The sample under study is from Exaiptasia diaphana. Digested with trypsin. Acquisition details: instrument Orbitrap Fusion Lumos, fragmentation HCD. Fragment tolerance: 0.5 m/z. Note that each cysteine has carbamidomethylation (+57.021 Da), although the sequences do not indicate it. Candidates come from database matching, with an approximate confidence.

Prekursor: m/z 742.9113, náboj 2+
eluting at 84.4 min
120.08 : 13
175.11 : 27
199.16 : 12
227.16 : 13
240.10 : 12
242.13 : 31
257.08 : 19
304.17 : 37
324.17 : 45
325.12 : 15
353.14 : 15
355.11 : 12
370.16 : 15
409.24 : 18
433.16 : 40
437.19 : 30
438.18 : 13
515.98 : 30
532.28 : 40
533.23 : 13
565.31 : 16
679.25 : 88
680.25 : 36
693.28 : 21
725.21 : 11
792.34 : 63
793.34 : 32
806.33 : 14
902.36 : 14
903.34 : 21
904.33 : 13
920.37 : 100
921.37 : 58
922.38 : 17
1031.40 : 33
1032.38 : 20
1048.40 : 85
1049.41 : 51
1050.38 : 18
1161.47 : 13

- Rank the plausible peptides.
  (-17.03)-QVLLQQLFVEER [very high]

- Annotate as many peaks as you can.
  920.37 (y7) | 679.25 (y5) | 1048.40 (y8) | 792.34 (y6) | 921.37 (y7 M+1) | 1049.41 (y8 M+1) | 324.17 (b3) | 532.28 (y4) | 433.16 (y3) | 304.17 (y2) | 680.25 (y5 M+1) | 793.34 (y6 M+1) | 437.19 (b4) | 175.11 (y1) | 693.28 (b6) | 903.34 (y7-17) | 409.24 (a4) | 565.31 (b5) | 806.33 (b7) | 902.36 (y7-18) | 533.23 (y4 M+1) | 904.33 (y7-17 M+1) | 120.08 (immonium F) | 1161.47 (y9)

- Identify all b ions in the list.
  b3, b4, b5, b6 and b7.